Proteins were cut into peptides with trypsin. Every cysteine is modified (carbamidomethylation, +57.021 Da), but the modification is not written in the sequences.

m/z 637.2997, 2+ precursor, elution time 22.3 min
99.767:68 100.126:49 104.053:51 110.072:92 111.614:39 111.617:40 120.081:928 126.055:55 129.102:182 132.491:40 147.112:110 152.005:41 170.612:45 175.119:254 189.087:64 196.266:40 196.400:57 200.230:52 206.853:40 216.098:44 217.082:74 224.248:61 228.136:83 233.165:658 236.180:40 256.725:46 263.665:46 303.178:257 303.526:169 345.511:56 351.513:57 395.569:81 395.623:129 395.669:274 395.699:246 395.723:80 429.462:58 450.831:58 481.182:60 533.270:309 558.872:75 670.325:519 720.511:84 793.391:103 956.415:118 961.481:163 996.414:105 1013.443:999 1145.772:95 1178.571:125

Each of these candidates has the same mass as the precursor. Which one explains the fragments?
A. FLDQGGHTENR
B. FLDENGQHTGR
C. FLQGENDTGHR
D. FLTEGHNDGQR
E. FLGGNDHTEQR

The answer is E.

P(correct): 0.99
Identified fragments: 110.072 is imm. H, 120.081 is imm. F, 175.119 is y1, 228.136 is internal-LGG, 233.165 is a2, 303.178 is y2, 533.270 is y4, 670.325 is y5, 956.415 is y8, 996.414 is y9-NH3, 1013.443 is y9